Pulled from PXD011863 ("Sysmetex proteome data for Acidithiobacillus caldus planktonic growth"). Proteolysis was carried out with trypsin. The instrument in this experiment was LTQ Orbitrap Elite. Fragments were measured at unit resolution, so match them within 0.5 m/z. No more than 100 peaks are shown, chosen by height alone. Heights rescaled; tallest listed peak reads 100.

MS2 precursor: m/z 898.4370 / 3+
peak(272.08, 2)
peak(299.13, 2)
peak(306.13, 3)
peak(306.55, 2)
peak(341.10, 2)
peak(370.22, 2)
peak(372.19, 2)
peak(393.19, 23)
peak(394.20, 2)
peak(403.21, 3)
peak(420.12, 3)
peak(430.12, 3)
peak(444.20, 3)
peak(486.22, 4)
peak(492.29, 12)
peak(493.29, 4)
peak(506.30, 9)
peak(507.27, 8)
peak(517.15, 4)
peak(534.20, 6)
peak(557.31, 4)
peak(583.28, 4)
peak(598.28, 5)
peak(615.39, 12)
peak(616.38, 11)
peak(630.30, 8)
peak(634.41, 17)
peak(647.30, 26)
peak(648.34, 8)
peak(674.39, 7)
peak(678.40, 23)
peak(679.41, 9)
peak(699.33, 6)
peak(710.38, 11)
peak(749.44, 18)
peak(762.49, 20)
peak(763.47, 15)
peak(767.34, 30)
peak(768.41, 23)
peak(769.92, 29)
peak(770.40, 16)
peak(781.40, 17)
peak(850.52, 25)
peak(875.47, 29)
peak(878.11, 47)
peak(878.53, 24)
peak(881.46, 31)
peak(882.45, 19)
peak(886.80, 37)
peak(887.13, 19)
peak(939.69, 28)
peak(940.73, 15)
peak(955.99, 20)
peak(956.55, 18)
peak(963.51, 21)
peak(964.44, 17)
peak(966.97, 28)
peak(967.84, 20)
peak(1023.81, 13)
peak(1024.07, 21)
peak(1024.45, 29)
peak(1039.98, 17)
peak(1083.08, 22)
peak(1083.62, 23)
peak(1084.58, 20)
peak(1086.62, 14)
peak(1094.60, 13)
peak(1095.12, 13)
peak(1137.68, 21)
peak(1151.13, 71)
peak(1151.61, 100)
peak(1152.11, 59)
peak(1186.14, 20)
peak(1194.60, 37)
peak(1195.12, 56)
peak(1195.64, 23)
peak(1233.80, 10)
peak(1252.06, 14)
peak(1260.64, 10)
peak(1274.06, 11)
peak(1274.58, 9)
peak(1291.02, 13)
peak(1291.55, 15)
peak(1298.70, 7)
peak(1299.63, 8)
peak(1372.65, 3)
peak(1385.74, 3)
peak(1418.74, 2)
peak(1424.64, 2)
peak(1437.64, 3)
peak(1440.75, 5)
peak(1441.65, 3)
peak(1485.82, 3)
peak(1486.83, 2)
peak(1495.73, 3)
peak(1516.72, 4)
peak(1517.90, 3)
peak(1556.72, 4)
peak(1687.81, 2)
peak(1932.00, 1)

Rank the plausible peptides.
- NLAMNLQQQQQSTAMMLQQLSMR 99%

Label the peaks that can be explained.
306.13 [y2], 393.19 [y3], 506.30 [y4], 634.41 [y5], 762.49 [y6], 875.47 [y7], 1137.68 [y9], 1233.80 [y21++], 299.13 [b3], 430.12 [b4], 1485.82 [b13], 1556.72 [b14], 1687.81 [b15], 1932.00 [b17], 1094.60 [b19++], 1151.13 [b20++], 1194.60 [b21++], 767.34 [b7-H2O], 1024.45 [b9-NH3], 769.92 [b14-H2O++], 394.20 [y3 isotope], 1486.83 [b13 isotope]

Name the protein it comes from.
Uncharacterized protein (BAE27_05780, A0A1E7YNI3), residues 46 to 68.

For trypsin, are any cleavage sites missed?
There are none.

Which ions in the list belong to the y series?
y2, y3, y4, y5, y6, y7, y9 and y21.